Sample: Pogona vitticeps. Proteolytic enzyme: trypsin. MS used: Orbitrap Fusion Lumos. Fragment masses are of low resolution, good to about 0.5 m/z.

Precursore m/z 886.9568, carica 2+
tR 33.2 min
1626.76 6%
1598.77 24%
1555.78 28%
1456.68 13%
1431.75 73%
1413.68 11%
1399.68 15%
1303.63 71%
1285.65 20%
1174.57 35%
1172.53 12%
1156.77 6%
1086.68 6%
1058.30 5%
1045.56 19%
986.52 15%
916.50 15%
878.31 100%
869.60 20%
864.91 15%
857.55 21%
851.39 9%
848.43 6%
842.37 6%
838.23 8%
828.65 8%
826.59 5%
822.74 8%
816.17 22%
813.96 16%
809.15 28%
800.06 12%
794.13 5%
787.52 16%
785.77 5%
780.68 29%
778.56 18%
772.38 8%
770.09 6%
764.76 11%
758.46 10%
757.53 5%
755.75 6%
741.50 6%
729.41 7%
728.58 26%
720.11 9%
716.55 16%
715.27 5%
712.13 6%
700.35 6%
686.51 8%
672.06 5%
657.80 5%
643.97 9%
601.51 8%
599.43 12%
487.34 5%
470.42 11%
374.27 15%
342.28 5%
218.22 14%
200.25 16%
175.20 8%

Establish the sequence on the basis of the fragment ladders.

Precursor at m/z 886.9568 and 2+, hence neutral mass 1771.899 Da.

y series read C-terminus first; origin at water plus a proton (19.018):
y2 218.22: +199.20 = a gap that may be A + K/Q (this step gives no order)
y? 374.27: +156.05 = a gap that may be R, or G + V (this step gives no order)
y? 487.34: +113.07 = L/I
y? 601.51: +114.17 = N
y? 787.52: +186.01 = a gap that may be W, or A + D, or E + G, or S + V (this step gives no order)
y? 916.50: +128.98 = E
y? 1045.56: +129.06 = E
y? 1174.57: +129.01 = E
y? 1303.63: +129.06 = E
y? 1431.75: +128.12 = K/Q
Last y ion to MH+: 341.16 = an unresolved gap

b ions, from the N-terminus, starting at a proton (1.007):
b? 342.28: +341.27 = an unresolved gap
b? 470.42: +128.14 = K/Q
b? 599.43: +129.01 = E
b? 857.55: +258.12 = maybe E + E
b? 986.52: +128.97 = E
b? 1172.53: +186.01 = a gap that may be W, or A + D, or E + G, or S + V (this step gives no order)
b? 1399.68: +227.15 = a gap that may be A + R, or K/Q + V, or L/I + N (this step gives no order)
b? 1456.68: +57.00 = G
b? 1555.78: +99.10 = V
b? 1626.76: +70.98 = A
Spacing between the final b ion and MH+ minus water: 128.14 = K/Q

What the steps support is <341.27>(K/Q)EEEE<186.01>NLGVA(K/Q); they leave the rest open. Leu and Ile weigh the same, so both are written L.

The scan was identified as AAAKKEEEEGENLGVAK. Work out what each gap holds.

AAAK weighs 341.206, for the gap of 341.27.
GE weighs 186.064, for the gap of 186.01.
Whole peptide: calculated 1771.895 Da, measured 1771.899.

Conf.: 99%
Annotation: 200.25 y2-18, 218.22 y2, 342.28 b4, 374.27 y4, 470.42 b5, 487.34 y5, 599.43 b6, 601.51 y6, 716.55 y13(2+), 778.56 b15(2+), 780.68 y14(2+), 787.52 y8, 813.96 b16(2+), 816.17 y15(2+), 851.39 y16(2+), 857.55 b8, 878.31 precursor-18(2+), 916.50 y9, 986.52 b9, 1045.56 y10, 1172.53 b11, 1174.57 y11, 1285.65 y12-18, 1303.63 y12, 1399.68 b13, 1413.68 y13-18, 1431.75 y13, 1456.68 b14, 1555.78 b15, 1626.76 b16